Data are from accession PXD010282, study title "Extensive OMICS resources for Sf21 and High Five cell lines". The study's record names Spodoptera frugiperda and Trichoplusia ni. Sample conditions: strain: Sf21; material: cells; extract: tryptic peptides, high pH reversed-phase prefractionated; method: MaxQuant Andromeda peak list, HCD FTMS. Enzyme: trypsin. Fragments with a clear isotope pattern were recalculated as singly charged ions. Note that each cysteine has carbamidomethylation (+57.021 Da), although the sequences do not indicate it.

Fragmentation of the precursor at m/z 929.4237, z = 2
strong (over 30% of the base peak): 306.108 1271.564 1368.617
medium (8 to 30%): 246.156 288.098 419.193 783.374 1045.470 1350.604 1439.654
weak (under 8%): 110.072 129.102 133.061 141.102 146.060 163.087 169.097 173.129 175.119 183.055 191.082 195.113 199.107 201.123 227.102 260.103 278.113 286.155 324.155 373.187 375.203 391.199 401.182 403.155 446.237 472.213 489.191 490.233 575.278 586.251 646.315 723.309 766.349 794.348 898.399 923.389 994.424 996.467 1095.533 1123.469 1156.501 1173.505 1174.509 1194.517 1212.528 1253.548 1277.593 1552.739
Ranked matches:
  DW[Trp->Kynurenin]IAPPEFDHAEAEAR (fairly high, 90%)
Mods: oxidation to kynurenine on W2
Molecular formula: C82H116N22O28
Theoretical neutral mass: 1856.8329 Da
Precursor mass error: -0.1 ppm
Share of listed intensity explained: 89%
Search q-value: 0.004
Order taken from the database: D1-W2
Interpreted peaks: 175.119: y1 | 246.156: y2 | 375.203: y3 | 446.237: y4 | 575.278: y5 | 646.315: y6 | 783.374: y7 | 898.399: y8 | 1045.470: y9 | 1174.509: y10 | 1271.564: y11 | 1368.617: y12 | 1439.654: y13 | 1552.739: y14 | 306.108: b2 | 419.193: b3 | 490.233: b4 | 1212.528: b10 | 766.349: y7-NH3 | 1156.501: y10-H2O | 1253.548: y11-H2O | 1350.604: y12-H2O | 288.098: b2-H2O | 401.182: b3-H2O | 1194.517: b10-H2O | 278.113: a2 | 391.199: a3 | 141.102: int AP-CO | 169.097: int AP | 195.113: int PP | 199.107: int PE-CO | 227.102: int PE | 324.155: int PPE | 586.251: int PPEFD | 723.309: int PPEFDH | 110.072: imm. H